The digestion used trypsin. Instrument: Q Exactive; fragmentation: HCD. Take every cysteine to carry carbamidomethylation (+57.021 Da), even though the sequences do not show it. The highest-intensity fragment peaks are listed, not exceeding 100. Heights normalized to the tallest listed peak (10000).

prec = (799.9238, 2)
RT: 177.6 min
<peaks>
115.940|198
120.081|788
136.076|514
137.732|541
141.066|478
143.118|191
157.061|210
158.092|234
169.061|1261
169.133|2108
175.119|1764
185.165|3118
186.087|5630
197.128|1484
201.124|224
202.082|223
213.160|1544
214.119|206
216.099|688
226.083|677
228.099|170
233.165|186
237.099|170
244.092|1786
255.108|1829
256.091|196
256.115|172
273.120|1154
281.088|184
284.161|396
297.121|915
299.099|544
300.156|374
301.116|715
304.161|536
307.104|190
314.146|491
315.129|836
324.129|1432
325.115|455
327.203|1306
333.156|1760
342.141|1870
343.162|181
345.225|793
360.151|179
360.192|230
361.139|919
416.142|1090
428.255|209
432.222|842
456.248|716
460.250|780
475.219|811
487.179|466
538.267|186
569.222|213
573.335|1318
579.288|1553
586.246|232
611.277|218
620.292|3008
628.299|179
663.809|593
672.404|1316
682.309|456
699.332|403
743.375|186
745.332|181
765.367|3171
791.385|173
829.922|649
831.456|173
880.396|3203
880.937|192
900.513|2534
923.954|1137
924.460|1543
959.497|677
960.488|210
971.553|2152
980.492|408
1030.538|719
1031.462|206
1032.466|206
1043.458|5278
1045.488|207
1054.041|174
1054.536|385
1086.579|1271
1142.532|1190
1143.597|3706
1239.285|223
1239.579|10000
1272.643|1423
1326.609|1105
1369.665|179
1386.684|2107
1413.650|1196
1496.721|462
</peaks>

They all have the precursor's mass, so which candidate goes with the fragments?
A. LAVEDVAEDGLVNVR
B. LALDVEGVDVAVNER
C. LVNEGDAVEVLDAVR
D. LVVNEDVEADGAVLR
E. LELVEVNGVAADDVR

Answer: C
Per candidate, the matched b and y ions number 2 for A, 3 for B, 17 for C, 4 for D and 2 for E.

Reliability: 99%
Annotated peaks:
y(1): 175.119
y(3): 345.225
y(4): 460.250
y(5): 573.335
y(6): 672.404
y(8): 900.513
y(9): 971.553
y(10): 1086.579
y(11): 1143.597
y(12): 1272.643
y(13): 1386.684
y(14)^2+: 743.375
b(2): 213.160
b(3): 327.203
b(4): 456.248
b(6): 628.299
b(7): 699.332
y(1)-NH3: 158.092
y(13)-NH3: 1369.665
b(7)-NH3: 682.309
a(2): 185.165
int. GDA: 244.092
int. AVE: 300.156
int. NEG: 301.116
int. VNE: 343.162
int. NEGD: 416.142
Likely co-fragmented peptide: ANSSPVYDWFQER (2+, m/z 799.87): b(2) 186.087, b(3) 273.120, y(2) 304.161, b(4) 360.151, y(3) 432.222, y(4) 579.288, y(5) 765.367, y(6) 880.396, y(7) 1043.458, y(8) 1142.532, y(9) 1239.579, y(10) 1326.609, y(11) 1413.650